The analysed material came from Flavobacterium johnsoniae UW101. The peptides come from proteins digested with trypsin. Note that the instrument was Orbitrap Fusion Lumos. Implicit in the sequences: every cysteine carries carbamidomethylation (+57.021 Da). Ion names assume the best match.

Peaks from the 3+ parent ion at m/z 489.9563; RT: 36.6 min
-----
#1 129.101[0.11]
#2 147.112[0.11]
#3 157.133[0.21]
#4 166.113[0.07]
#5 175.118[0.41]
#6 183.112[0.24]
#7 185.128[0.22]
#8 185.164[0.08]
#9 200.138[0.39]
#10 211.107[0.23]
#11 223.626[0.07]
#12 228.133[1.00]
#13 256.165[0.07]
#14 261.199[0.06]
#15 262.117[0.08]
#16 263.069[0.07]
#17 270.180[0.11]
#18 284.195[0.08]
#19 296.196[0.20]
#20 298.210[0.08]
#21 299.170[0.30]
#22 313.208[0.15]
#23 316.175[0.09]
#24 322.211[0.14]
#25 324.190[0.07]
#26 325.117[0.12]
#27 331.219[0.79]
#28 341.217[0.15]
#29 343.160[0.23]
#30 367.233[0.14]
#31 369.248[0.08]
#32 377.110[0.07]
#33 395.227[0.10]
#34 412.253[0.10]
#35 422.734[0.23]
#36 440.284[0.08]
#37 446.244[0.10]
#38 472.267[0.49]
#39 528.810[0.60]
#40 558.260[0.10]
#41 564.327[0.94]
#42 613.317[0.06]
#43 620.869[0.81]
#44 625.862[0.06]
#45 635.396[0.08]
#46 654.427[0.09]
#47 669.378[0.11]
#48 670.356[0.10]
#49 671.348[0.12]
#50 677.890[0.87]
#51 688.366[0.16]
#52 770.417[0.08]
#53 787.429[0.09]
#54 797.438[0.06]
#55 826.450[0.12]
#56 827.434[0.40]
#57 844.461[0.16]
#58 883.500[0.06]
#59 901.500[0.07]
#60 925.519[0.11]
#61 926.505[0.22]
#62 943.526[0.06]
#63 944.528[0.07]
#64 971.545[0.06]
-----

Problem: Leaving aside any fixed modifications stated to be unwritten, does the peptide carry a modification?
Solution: None to report.

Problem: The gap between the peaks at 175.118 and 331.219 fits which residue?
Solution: They sit 156.101 apart, and that matches arginine (R) (residue mass 156.101).

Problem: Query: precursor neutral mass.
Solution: Neutral mass = 3 × (m/z − 1.00728) = 1466.847 Da.

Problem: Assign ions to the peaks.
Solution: 157.133 IA-CO internal; 166.113 y2(2+); 175.118 y1; 185.128 IA internal; 200.138 a2; 211.107 b2-NH3; 223.626 y3(2+); 228.133 b2; 256.165 VGV internal; 270.180 IVG internal; 284.195 AIV internal; 298.210 IAI internal; 299.170 NIA internal; 313.208 y2-H2O; 324.190 b3-NH3; 331.219 y2; 341.217 b3; 369.248 IVGV internal; 395.227 b4-NH3; 412.253 b4; 422.734 y7(2+); 446.244 y3; 472.267 y8(2+); 528.810 y9(2+); 558.260 y4-NH3; 564.327 y10(2+); 620.869 y11(2+); 669.378 y12-NH3(2+); 670.356 y5-H2O; 671.348 y5-NH3; 677.890 y12(2+); 688.366 y5; 770.417 y6-NH3; 826.450 y7-H2O; 827.434 y7-NH3; 844.461 y7; 925.519 y8-H2O; 926.505 y8-NH3; 943.526 y8; 944.528 y8 isotope

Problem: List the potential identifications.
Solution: INIAIVGVLEDRR - 99%

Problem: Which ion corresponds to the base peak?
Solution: m/z 228.133 is b2: the first 2 residues (IN), charge 1+.

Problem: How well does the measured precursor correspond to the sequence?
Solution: Calculated m/z: 489.9596; error: -6.7 ppm.

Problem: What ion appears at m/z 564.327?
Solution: What appears at m/z 564.327 is y10(2+), namely the last 10 residues (AIVGVLEDRR), charge 2+.